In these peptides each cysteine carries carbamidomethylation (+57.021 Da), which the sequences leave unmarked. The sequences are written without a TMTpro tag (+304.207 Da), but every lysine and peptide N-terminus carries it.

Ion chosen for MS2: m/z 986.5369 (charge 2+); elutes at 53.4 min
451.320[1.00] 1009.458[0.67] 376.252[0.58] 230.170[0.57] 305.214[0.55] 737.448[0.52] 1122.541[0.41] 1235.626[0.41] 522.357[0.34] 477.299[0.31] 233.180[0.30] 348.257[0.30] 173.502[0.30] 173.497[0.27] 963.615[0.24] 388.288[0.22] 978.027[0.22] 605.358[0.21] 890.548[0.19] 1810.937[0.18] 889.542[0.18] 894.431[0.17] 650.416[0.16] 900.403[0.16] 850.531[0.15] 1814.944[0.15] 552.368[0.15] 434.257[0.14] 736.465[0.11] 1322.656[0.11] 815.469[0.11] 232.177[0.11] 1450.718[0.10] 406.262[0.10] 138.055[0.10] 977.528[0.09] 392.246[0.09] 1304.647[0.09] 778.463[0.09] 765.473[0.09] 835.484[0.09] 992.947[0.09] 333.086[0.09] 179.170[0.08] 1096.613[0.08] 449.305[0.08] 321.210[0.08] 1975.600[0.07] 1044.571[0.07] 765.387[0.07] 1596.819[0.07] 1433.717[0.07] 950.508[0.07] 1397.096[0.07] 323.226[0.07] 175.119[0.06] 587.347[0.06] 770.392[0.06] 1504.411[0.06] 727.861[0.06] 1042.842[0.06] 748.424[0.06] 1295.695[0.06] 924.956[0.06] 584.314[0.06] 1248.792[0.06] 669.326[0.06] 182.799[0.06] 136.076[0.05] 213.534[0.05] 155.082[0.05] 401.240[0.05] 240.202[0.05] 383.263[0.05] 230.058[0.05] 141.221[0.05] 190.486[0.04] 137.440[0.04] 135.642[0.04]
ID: ATQCEDLLSQAK
Certainty: firm
Chemical formula: C71[13C]14H144N18[15N]4O28S
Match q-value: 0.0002
Order not fixed by the main ion series: none
Peaks accounted for:
  305.214 whole tag
  348.257 a1
  376.252 b1
  449.305 a2
  451.320 y1
  477.299 b2
  522.357 y2
  587.347 b3-H2O
  605.358 b3
  650.416 y3
  737.448 y4
  765.387 b4
  850.531 y5
  894.431 b5
  963.615 y6
  977.528 precursor-H2O(2+)
  978.027 precursor-NH3(2+)
  1009.458 b6
  1122.541 b7
  1235.626 b8
  1304.647 b9-H2O
  1322.656 b9
  1450.718 b10
  1596.819 y11

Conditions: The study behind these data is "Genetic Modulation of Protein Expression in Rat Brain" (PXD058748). Sample species: Rattus norvegicus. Recorded for this sample: material: whole brain. Protease used: trypsin. Mass spectrometer Orbitrap Fusion, fragmentation HCD.